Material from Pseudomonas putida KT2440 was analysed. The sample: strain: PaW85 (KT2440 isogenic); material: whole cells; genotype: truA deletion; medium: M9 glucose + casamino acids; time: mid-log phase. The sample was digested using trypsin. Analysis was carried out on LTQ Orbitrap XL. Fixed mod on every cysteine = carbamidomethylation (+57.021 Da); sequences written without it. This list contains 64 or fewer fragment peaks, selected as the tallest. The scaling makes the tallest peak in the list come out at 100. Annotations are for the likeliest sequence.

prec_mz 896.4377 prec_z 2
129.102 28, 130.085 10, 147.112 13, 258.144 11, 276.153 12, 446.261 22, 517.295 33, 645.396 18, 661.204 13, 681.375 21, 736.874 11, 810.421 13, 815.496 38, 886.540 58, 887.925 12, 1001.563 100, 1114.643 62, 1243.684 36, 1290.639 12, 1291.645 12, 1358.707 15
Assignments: y1 147.112 | y2 276.153 | y4 446.261 | y5 517.295 | y6 645.396 | y8 815.496 | y9 886.540 | y10 1001.563 | y11 1114.643 | y12 1243.684 | y13 1358.707 | y14 2+ 736.874 | y15 2+ 810.421 | y1-H2O 129.102 | y1-NH3 130.085 | y2-H2O 258.144 | b6-NH3 661.204 | precursor-NH3 2+ 887.925
Proposed peptides:
1. GDFNDEIDAGLKAGIEK 0.50
2. GDFNDEIDAGIKAGIEK 0.50
Measured neutral mass: 1790.861 Da